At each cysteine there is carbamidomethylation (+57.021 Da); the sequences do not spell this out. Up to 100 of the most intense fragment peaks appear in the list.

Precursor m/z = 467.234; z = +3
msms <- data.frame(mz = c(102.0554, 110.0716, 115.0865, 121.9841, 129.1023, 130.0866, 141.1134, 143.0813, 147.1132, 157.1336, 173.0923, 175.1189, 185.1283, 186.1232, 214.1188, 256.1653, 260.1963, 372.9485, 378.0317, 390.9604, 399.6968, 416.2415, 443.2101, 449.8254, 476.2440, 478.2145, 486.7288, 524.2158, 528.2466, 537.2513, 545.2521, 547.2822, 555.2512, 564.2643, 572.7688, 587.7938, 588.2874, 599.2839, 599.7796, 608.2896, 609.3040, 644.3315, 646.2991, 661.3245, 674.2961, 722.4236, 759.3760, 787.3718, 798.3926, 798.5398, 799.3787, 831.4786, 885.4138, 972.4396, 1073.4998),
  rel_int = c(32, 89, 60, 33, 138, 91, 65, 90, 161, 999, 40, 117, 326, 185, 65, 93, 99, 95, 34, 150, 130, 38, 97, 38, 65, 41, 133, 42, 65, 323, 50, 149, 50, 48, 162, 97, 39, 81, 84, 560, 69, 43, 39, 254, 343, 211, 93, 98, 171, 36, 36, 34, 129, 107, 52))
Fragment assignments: y1 = 175.1189, y4 = 476.2440, y5 = 547.2822, y6 = 661.3245, y7 = 798.3926, y7^2+ = 399.6968, y8 = 885.4138, y8^2+ = 443.2101, y9 = 972.4396, y9^2+ = 486.7288, y10 = 1073.4998, y10^2+ = 537.2513, y11^2+ = 572.7688, y12^2+ = 608.2896, b2 = 185.1283, b3 = 256.1653, y9-NH3^2+ = 478.2145, y10-H2O^2+ = 528.2466, y11-NH3^2+ = 564.2643, y12-H2O^2+ = 599.2839, y12-NH3^2+ = 599.7796, a2 = 157.1336, int AA-CO = 115.0865, int AA = 143.0813, int AT = 173.0923, Imm-E = 102.0554, Imm-H = 110.0716
Possible peptides: {"AIAATSSHNATAER": "secure"}
Molecular formula: C56H94N20O22
Calculated monoisotopic mass: 1398.6852 Da
Share of listed intensity explained: 65%
Cleavages seen: 10 of 13
Organism: Bacillus atrophaeus
Stretches of unproven order: A1-I2, T11-E13

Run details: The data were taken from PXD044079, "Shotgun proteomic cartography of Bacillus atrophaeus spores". organism=Bacillus atrophaeus ATCC 9372. Cleavage enzyme: trypsin. The instrument in this experiment was Q Exactive HF.